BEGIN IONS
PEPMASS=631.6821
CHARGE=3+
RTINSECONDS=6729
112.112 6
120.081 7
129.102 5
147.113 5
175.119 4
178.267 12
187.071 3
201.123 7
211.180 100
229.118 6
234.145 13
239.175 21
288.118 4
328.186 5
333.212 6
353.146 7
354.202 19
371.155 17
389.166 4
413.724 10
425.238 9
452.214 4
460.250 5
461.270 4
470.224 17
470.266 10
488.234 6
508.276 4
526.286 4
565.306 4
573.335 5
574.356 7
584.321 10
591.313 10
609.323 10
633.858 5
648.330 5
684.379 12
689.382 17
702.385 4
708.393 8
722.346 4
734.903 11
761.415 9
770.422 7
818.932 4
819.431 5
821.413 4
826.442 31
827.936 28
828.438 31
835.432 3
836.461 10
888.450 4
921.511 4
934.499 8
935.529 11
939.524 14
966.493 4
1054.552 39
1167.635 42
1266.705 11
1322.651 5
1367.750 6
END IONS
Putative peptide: [Delta:H(2)C(2)]-LVDATTVIDIHDLQVSK - moderate
What each peak is: 112.112 a1; 129.102 y1-H2O; 147.113 y1; 187.071 internal DA; 201.123 internal TV; 211.180 a2; 229.118 internal ID; 234.145 y2; 239.175 b2; 288.118 internal DAT; 328.186 internal VID; 333.212 y3; 354.202 b3; 389.166 internal DATT; 413.724 y7²⁺; 425.238 b4; 461.270 y4; 470.266 y8²⁺; 508.276 b5-H2O; 526.286 b5; 574.356 y5; 584.321 y10²⁺; 609.323 b6-H2O; 633.858 y11²⁺; 684.379 y12²⁺; 689.382 y6; 708.393 b7-H2O; 734.903 y13²⁺; 761.415 y14-H2O²⁺; 770.422 y14²⁺; 818.932 y15-H2O²⁺; 819.431 y15-H2O²⁺ iso1; 826.442 y7; 827.936 y15²⁺; 828.438 y15²⁺ iso1; 921.511 y8-H2O; 939.524 y8; 1054.552 y9; 1167.635 y10; 1266.705 y11; 1367.750 y12

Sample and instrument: This sample is of Saccharomyces cerevisiae origin. Experimental condition: material: recombinant Sgo1 (350-590) with Ycg1 (6-932, delta 499-555)-Brn1 (384-529); treatment: BS3 crosslinking; extract: gel band, trypsin digest. Proteins were subjected to digestion with trypsin. Acquisition instrument: Orbitrap Fusion Lumos.